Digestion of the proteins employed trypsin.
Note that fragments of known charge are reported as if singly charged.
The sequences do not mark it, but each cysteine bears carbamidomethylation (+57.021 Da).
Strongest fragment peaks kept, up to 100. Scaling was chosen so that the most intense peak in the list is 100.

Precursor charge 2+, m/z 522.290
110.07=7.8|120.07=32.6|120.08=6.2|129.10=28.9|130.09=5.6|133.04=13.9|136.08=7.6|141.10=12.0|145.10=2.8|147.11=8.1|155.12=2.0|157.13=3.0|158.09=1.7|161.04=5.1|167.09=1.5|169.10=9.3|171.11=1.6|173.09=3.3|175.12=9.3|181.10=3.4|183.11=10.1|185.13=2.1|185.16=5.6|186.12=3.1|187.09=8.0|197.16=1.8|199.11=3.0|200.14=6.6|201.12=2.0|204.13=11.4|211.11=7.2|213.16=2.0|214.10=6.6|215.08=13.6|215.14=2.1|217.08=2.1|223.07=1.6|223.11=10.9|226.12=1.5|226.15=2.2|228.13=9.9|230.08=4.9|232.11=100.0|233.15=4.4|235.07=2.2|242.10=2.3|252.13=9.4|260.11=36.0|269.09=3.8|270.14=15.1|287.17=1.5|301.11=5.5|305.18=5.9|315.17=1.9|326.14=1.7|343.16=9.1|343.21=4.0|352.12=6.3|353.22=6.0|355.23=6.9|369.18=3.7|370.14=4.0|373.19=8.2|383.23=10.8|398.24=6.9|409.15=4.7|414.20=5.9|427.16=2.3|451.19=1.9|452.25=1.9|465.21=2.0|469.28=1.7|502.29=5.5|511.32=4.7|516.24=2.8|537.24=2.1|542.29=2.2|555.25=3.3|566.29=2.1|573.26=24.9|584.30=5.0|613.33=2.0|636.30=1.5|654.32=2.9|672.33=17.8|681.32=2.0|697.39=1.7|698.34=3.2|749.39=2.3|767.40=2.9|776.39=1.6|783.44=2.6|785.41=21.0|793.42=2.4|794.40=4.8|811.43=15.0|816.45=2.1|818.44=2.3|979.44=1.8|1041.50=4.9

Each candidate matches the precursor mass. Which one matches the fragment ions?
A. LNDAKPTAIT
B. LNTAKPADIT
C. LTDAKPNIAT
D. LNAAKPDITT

Final answer: A, LNDAKPTAIT.

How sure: high
Peak annotations:
ion	m/z
y(1)	120.07
a(2)	200.14
b(2)-NH3	211.11
y(2)-H2O	215.14
b(2)	228.13
y(2)	233.15
a(3)	315.17
b(3)-NH3	326.14
b(3)	343.16
b(4)	414.20
y(5)	502.29
b(5)	542.29
a(8)	783.44
b(8)-H2O	793.42
b(8)-NH3	794.40
b(8)	811.43
y(8)	816.45